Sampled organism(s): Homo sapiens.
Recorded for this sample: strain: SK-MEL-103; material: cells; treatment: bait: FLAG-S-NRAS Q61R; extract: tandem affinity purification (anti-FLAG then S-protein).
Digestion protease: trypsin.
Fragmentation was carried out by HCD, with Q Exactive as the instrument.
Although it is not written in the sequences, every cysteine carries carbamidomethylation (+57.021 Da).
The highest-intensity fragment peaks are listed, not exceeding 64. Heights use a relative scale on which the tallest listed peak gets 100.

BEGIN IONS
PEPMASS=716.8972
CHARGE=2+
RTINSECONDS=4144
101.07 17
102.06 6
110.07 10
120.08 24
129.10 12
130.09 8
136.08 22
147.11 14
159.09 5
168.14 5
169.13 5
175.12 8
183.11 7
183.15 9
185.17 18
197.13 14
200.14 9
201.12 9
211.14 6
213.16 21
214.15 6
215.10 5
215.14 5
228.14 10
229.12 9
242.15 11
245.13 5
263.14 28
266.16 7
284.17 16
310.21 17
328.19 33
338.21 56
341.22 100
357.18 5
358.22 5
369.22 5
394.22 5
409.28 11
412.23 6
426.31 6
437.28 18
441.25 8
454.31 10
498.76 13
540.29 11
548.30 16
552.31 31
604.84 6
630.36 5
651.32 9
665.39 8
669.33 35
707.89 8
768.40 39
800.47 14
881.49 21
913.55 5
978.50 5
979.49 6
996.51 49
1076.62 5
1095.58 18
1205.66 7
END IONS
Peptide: QVEYLGLLENVR - 80%
Labelled peaks:
* 101.07 = a1+
* 102.06 = E immonium
* 136.08 = Y immonium
* 175.12 = y1+
* 200.14 = a2+
* 228.14 = b2+
* 357.18 = b3+
* 630.36 = y5+
* 707.89 = p-H2O++
* 800.47 = y7+
* 913.55 = y8+
* 1076.62 = y9+
* 1205.66 = y10+